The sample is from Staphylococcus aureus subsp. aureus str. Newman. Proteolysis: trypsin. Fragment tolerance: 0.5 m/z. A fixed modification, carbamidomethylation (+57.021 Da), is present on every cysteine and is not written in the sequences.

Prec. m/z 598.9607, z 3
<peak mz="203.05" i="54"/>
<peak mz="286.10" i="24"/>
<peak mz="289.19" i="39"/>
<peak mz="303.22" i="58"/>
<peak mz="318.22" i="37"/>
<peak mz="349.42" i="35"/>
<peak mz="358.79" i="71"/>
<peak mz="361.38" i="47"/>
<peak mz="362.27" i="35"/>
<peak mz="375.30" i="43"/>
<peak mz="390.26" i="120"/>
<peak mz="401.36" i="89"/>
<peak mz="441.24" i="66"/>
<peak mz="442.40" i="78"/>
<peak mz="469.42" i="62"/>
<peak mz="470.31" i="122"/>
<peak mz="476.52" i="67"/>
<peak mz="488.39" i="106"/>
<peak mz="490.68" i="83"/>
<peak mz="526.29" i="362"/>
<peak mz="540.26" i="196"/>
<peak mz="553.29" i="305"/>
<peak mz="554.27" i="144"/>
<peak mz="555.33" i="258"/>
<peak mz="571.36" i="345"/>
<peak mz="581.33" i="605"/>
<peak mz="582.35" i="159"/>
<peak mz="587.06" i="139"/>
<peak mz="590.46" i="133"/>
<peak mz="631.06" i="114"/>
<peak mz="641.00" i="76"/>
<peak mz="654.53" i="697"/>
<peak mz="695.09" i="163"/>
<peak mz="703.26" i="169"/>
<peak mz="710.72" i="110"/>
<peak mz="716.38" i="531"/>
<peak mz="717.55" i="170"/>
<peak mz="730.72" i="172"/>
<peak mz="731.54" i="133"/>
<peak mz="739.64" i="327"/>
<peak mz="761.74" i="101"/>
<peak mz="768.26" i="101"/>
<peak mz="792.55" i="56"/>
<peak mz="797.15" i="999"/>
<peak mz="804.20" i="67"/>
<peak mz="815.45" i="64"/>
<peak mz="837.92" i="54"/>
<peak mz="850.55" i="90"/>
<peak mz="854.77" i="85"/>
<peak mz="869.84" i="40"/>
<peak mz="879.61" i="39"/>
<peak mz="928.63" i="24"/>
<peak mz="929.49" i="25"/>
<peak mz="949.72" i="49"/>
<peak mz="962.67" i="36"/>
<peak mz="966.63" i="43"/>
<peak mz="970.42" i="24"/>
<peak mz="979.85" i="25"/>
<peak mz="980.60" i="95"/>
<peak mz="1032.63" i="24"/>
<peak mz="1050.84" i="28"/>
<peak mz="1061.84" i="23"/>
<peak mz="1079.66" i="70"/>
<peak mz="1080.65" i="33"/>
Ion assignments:
303.22: y2
390.26: y3
553.29: y4
716.38: y5
358.79: y5^2
815.45: y6
928.63: y7
654.53: y10^2
739.64: y12^2
797.15: y13^2
854.77: y14^2
203.05: b2
318.22: b3
375.30: b4
980.60: b9
490.68: b9^2
1079.66: b10
540.26: b10^2
703.26: b12^2
470.31: b5-18
554.27: y4 isotope
717.55: y5 isotope
1080.65: b10 isotope
Leading candidate: SDDGLIEHLVYYSQR
Match probability: 0.99
Modifications: none
Elemental formula: C79H119N21O27
Theoretical neutral mass: 1793.8584 Da
Bond coverage: 11 of 14
Source protein: Serine aminopeptidase S33 domain-containing protein (NWMN_0422, A0A0H3K6C1)
Species: Staphylococcus aureus
Precursor neutral mass: 1793.860 Da
Order taken from the database: I6-H8, Q14-R15